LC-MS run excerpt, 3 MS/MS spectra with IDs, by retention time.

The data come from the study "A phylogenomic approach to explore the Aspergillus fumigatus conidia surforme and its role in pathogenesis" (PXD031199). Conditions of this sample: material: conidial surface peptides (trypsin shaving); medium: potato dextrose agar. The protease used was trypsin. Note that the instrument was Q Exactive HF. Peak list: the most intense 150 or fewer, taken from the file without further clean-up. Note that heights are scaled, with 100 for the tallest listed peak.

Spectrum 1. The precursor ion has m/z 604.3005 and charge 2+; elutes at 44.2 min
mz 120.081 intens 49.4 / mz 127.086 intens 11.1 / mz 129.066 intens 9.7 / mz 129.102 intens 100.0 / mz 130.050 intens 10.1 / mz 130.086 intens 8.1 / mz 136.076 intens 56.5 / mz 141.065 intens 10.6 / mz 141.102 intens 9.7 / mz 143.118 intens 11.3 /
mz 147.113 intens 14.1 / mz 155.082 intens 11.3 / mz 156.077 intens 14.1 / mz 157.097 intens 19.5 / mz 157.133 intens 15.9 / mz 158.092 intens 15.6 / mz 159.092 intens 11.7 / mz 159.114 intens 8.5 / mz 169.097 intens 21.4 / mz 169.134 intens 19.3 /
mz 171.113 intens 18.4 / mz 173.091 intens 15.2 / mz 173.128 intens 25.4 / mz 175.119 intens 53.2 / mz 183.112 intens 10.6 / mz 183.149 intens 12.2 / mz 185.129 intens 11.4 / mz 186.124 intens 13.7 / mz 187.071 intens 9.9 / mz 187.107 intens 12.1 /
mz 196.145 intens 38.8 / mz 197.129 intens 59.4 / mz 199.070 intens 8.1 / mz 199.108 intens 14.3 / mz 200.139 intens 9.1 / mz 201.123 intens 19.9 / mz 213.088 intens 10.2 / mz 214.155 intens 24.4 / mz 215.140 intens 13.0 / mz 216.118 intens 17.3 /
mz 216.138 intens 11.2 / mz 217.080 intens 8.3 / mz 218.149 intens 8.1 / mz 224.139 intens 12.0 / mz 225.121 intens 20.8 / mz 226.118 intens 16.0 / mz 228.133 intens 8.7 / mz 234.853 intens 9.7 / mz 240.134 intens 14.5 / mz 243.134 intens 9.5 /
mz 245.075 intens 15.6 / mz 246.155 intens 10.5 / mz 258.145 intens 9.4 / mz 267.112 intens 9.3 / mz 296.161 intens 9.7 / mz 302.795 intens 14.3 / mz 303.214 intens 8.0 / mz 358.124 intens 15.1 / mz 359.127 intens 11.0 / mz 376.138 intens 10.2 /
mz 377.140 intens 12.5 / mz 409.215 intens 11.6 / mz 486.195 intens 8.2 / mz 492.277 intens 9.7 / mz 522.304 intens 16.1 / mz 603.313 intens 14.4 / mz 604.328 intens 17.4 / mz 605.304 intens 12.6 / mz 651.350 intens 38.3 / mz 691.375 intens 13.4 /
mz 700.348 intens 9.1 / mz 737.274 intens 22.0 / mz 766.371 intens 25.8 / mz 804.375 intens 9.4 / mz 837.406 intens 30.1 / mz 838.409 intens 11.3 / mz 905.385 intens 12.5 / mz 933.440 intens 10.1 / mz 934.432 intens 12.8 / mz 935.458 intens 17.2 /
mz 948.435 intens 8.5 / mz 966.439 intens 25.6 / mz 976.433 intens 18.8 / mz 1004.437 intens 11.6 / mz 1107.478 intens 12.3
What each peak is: {"175.119": "y1", "246.155": "y2", "409.215": "y3", "522.304": "y4", "651.350": "y5", "766.371": "y6", "837.406": "y7", "966.439": "y8", "158.092": "y1-NH3", "948.435": "y8-H2O", "224.139": "b2-H2O", "225.121": "b2-NH3", "214.155": "a2", "136.076": "imm. Y", "838.409": "y7 iso1"}
Leading candidate: QLEADELYAR
Match confidence: 99%
Molecular formula: C52H82N14O19; Theoretical neutral mass: 1206.5881 Da; Precursor mass error: -1.3 ppm; Backbone bonds with an ion: 8 of 9; Precursor neutral mass: 1206.586 Da

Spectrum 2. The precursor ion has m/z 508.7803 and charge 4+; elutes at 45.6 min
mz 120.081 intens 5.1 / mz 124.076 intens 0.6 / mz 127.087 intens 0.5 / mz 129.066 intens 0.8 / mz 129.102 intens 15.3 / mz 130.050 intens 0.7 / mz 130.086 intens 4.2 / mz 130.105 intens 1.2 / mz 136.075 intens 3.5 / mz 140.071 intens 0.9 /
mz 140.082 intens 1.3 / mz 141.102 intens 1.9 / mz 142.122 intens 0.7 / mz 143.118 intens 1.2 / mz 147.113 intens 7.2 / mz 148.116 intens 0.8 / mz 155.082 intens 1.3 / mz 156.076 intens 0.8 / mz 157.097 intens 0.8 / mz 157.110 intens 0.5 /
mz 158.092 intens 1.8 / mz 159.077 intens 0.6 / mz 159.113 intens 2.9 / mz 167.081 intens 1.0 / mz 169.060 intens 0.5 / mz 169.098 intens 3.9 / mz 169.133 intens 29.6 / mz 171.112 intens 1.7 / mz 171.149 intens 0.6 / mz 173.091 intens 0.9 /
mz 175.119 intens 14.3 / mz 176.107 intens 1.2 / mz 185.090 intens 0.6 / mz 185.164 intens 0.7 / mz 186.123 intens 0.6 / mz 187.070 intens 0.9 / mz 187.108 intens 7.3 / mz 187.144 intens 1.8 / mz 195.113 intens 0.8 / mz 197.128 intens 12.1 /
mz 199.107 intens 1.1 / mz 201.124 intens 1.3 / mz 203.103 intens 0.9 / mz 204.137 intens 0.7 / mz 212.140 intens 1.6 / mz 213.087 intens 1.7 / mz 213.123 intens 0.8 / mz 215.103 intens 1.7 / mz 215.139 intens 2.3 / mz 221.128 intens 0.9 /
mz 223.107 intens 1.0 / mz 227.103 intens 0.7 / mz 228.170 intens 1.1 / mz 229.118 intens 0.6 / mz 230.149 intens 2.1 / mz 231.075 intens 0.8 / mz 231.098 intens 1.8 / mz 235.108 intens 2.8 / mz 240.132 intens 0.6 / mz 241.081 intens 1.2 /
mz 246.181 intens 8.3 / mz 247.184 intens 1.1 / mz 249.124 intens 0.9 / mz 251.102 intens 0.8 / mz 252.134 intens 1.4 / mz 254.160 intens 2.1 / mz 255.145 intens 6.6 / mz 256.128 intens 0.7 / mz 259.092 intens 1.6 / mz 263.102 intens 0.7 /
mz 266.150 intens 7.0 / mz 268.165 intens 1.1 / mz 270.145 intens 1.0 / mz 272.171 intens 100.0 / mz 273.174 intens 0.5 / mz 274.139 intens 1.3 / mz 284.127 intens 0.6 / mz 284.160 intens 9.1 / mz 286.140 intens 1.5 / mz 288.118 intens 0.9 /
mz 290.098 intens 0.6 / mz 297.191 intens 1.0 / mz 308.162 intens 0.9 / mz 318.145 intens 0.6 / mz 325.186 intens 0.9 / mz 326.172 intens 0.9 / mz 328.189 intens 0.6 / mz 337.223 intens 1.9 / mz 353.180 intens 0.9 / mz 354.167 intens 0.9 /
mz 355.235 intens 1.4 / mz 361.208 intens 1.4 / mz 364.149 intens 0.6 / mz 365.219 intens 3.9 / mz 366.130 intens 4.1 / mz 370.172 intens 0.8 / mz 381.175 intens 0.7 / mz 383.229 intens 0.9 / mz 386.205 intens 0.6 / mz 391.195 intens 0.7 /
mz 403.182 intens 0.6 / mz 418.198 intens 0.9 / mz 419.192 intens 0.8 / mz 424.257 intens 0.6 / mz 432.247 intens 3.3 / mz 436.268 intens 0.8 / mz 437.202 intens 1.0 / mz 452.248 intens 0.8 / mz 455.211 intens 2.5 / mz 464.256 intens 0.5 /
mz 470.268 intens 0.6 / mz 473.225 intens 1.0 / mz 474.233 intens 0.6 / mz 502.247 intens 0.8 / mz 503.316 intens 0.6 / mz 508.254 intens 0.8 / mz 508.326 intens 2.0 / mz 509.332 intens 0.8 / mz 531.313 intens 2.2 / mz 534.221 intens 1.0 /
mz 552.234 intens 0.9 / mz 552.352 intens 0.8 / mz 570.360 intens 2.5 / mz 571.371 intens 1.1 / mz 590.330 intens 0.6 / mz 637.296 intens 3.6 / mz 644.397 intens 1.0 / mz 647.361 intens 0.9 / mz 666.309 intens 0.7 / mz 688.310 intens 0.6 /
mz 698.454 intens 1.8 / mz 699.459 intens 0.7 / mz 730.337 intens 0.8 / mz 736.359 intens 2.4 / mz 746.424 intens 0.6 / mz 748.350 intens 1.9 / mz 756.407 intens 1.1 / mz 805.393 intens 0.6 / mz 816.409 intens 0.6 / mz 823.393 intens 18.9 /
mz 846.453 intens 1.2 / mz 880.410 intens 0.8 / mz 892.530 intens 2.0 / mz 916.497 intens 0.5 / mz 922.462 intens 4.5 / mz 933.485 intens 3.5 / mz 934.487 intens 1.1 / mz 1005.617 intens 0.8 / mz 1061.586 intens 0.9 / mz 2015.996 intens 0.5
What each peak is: {"147.113": "y1", "246.181": "y2", "570.360": "y6", "698.454": "y7", "892.530": "y9", "1005.617": "y10", "503.316": "y10(2+)", "259.092": "b2", "473.225": "b4", "129.102": "y1-H2O", "130.086": "y1-NH3", "228.170": "y2-H2O", "241.081": "b2-H2O", "354.167": "b3-H2O", "455.211": "b4-H2O", "231.098": "a2", "130.105": "y1-H2O iso1", "148.116": "y1 iso1", "247.184": "y2 iso1", "474.233": "b4 iso1", "699.459": "y7 iso1"}
Leading candidate: EEITPATEGVLGHKGPGLVK
Match confidence: 90%
Molecular formula: C90H150N24O29; Theoretical neutral mass: 2031.1001 Da; Precursor mass error: -3.9 ppm; Backbone bonds with an ion: 8 of 19; Precursor neutral mass: 2031.092 Da

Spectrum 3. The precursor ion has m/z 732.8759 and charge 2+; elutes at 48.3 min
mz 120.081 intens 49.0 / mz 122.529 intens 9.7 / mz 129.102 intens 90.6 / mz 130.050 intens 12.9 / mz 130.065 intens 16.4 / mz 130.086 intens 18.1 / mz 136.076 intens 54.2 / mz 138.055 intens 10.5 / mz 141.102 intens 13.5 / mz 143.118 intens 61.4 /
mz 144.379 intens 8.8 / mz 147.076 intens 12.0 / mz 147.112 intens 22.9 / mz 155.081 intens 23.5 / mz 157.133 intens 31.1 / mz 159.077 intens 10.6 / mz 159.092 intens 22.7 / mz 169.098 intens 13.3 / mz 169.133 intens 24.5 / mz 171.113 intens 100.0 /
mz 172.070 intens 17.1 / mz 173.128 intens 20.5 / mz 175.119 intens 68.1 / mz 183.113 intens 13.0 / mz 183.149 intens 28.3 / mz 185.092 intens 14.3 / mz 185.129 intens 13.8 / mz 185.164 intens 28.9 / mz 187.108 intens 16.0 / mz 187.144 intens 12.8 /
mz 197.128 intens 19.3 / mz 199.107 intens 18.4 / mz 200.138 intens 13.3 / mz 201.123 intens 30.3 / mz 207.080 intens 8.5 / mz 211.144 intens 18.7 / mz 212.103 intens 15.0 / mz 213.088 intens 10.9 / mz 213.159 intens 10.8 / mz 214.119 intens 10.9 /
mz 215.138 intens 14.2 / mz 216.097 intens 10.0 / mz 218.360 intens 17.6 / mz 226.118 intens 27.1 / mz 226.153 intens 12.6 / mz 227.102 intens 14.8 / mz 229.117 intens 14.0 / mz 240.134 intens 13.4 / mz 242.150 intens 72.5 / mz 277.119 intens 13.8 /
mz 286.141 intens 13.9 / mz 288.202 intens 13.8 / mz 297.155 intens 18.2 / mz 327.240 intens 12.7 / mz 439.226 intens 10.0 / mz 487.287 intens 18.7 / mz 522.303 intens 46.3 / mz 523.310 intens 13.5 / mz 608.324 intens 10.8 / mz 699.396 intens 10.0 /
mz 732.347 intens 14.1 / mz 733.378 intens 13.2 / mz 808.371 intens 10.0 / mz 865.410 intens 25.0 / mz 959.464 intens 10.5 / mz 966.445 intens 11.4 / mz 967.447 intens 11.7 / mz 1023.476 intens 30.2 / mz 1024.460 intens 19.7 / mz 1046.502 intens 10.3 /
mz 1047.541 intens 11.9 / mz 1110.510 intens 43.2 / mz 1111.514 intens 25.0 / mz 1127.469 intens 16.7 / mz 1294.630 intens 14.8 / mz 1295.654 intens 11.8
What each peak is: {"175.119": "y1", "288.202": "y2", "522.303": "y4", "865.410": "y8", "966.445": "y9", "1023.476": "y10", "1110.510": "y11", "1294.630": "y13", "171.113": "b2", "242.150": "b3", "143.118": "a2", "216.097": "int(GTG)", "120.081": "imm. F", "523.310": "y4 iso1", "967.447": "y9 iso1", "1111.514": "y11 iso1"}
Leading candidate: AVALSGTGNGDSFLR
Match confidence: 99%
Molecular formula: C62H101N19O22; Theoretical neutral mass: 1463.7369 Da; Precursor mass error: +0.3 ppm; Backbone bonds with an ion: 9 of 14; Precursor neutral mass: 1463.737 Da